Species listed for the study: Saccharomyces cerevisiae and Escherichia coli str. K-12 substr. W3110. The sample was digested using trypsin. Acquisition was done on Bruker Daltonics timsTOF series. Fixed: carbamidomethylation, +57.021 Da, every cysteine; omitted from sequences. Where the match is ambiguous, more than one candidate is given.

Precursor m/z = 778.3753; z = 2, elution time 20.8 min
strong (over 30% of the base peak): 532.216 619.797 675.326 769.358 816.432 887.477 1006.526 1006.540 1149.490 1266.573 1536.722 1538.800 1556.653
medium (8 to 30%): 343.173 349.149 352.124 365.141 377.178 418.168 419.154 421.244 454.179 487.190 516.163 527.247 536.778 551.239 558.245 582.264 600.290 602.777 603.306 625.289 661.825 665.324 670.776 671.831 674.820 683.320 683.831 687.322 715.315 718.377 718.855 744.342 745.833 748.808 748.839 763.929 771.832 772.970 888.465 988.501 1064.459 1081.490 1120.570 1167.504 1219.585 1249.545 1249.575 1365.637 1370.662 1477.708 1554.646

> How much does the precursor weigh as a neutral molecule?
The expression (m/z − 1.00728) × 2 evaluates to 1554.736 Da.

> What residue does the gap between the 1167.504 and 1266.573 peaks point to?
The gap comes to 99.069. The residue that fits is valine (V), residue mass 99.068.

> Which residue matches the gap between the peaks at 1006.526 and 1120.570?
A difference of 114.044 is observed; it matches asparagine (N), residue mass 114.043.

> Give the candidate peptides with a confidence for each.
ANYSNPPAHGASVVAT
Chance of being right: 99%

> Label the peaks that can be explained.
{"1006.526": "y11", "1120.570": "y12", "1370.662": "y14", "349.149": "b3", "744.342": "b7", "1167.504": "b12", "1266.573": "b13", "1365.637": "b14", "683.320": "b14 2+", "718.855": "b15 2+", "988.501": "y11-H2O", "418.168": "b4-H2O", "419.154": "b4-NH3", "532.216": "b5-H2O", "1149.490": "b12-H2O", "1249.545": "b13-NH3", "625.289": "b13-NH3 2+", "674.820": "b14-NH3 2+", "769.358": "precursor-H2O 2+", "365.141": "int(NYS)"}